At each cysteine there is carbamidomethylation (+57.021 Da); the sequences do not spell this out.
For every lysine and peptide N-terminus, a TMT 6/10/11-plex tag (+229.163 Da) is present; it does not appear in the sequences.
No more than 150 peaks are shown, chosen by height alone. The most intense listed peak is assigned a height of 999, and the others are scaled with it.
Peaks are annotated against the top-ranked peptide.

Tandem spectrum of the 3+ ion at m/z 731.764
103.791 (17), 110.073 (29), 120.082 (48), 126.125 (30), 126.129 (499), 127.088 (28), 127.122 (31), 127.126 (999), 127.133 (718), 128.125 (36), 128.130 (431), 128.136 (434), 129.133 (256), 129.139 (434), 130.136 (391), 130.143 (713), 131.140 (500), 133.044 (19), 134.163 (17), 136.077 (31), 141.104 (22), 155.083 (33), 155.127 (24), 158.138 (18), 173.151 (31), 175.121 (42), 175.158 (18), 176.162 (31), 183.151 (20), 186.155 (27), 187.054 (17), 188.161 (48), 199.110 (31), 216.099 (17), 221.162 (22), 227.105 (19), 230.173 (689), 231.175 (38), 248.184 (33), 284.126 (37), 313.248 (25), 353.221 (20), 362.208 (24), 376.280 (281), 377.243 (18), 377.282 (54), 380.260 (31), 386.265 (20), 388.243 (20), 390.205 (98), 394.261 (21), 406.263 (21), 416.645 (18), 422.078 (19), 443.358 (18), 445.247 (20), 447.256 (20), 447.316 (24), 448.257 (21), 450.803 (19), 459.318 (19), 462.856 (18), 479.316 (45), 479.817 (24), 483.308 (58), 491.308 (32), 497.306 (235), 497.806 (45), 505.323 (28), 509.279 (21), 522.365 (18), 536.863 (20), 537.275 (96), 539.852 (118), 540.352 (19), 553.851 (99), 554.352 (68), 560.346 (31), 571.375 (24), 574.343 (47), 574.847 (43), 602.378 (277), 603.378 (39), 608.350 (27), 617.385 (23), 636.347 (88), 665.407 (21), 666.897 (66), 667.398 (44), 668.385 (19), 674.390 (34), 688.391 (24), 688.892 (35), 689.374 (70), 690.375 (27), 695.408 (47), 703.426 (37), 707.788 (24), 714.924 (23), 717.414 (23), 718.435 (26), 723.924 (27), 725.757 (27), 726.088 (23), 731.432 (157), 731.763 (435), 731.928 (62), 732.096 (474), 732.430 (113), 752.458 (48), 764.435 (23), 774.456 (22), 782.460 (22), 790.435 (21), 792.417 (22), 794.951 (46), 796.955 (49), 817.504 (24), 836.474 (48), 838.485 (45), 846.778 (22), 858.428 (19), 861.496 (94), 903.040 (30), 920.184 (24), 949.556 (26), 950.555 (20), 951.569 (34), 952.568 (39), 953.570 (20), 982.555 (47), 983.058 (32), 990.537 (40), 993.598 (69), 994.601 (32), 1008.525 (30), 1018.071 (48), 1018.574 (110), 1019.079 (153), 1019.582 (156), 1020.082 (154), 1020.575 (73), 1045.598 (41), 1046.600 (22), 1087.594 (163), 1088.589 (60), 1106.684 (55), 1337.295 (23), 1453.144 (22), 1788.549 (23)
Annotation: imm F = 120.082, tag reporter = 126.125, tag reporter = 126.129, tag reporter = 127.122, tag reporter = 127.126, tag reporter = 127.133, tag reporter = 128.125, tag reporter = 128.130, tag reporter = 128.136, tag reporter = 129.133, tag reporter = 129.139, tag reporter = 130.136, tag reporter = 130.143, tag reporter = 131.140, imm C(cam) = 133.044, tag ion = 230.173, tag ion isotope = 231.175, PEG internal = 284.126, a(1) = 362.208, y(1) = 376.280, y(1) isotope = 377.282, b(1) = 390.205, b(4)++ = 497.306, b(4)++ isotope = 497.806, y(2) = 505.323, a(2) = 509.279, b(2) = 537.275, b(5)++ = 553.851, b(5)++ isotope = 554.352, y(3) = 602.378, y(3) isotope = 603.378, a(3) = 608.350, b(3) = 636.347, b(7)++ = 666.897, b(7)++ isotope = 667.398, b(8)++ = 695.408, y(4) = 703.426, precursor-H2O+++ = 725.757, precursor-H2O+++ isotope = 726.088, precursor+++ = 731.763, precursor+++ isotope = 732.096, precursor+++ 2nd isotope = 732.430, b(11)-NH3++ = 836.474, y(6) = 861.496, y(7) = 990.537, b(4) = 993.598, b(4) isotope = 994.601, y(8) = 1087.594, y(8) isotope = 1088.589, b(5) = 1106.684
Best candidate: CFVKLPEGTTPEK - 99%
Calculated mass: 2192.2484 Da
Backbone bonds with an ion: 12 of 12
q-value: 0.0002
Protein match: Serotransferrin (Tf, Q921I1)
Position in protein: 655-667
Probable second peptide in the scan: GLSSDTKPMVNLDK, 3+, precursor 731.43. Ions: y(2) = 491.308, b(4) = 574.343, b(5) = 689.374, y(4) = 718.435, y(5) = 817.504, y(7) = 1045.598

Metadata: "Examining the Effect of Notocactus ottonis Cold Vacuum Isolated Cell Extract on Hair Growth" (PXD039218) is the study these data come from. Recorded for this sample: organism: Mus musculus; material: skin; treatment: vehicle (propylene glycol, ethanol, water); time: 1 week; fraction: 4. The digesting enzyme was trypsin. These are HCD spectra acquired on Q Exactive.